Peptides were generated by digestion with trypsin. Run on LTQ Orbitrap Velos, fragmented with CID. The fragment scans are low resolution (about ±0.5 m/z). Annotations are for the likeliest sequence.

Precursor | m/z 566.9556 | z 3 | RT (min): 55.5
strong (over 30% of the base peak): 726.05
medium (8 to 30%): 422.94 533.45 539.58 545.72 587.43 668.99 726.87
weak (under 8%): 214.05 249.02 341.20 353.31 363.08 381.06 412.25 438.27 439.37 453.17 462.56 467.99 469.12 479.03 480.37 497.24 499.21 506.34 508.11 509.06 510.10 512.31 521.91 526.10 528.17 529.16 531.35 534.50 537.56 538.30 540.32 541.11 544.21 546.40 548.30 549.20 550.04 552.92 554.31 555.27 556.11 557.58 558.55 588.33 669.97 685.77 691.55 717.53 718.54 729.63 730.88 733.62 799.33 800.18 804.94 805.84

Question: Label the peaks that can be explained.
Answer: 422.94 y7++, 480.37 y8++, 587.43 y10++, 668.99 y11++, 726.05 y12++, 533.45 y13+++, 249.02 b2, 363.08 b3, 526.10 b4

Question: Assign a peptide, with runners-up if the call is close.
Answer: TM(ox)NYVDDISVTLRR (prob. 0.99)

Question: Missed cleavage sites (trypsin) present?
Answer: 1, namely after R13.

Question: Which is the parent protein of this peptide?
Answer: Uncharacterized protein (HDF16_004273, A0A7W7ZGS1, Granulicella aggregans), residues 10 to 23; it is shared, with other genes numbering 1.

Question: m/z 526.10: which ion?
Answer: At m/z 526.10 the ion is b4, which denotes the first 4 residues (TMNY), charge 1+.

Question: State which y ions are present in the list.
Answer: y7, y8, y10, y11, y12 and y13.